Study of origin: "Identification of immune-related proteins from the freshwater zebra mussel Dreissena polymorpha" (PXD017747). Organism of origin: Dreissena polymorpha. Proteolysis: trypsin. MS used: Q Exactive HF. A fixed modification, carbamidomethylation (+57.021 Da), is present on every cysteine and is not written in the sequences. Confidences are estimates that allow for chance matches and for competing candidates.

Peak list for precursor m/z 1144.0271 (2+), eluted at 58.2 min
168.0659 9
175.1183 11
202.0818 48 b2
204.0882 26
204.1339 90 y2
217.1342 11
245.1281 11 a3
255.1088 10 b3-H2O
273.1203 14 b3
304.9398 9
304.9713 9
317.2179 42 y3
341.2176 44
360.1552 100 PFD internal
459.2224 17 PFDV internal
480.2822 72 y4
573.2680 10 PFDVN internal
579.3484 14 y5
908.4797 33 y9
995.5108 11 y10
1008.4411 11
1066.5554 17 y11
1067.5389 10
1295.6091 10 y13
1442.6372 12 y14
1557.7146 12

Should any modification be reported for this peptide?
Yes, namely oxidation on M9.

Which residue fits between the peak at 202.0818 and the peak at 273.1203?
Here the gap is 71.0385, a match for alanine (A) with its residue mass of 71.0371.

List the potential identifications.
NSAPFDVNM(ox)NDASGTGNVYIGK
Confidence: probable

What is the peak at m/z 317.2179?
m/z 317.2179 corresponds to y3, i.e. the last 3 residues (IGK), charge 1+.

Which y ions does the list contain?
y2, y3, y4, y5, y9, y10, y11, y13 and y14.

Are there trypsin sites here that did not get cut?
No missed cleavages.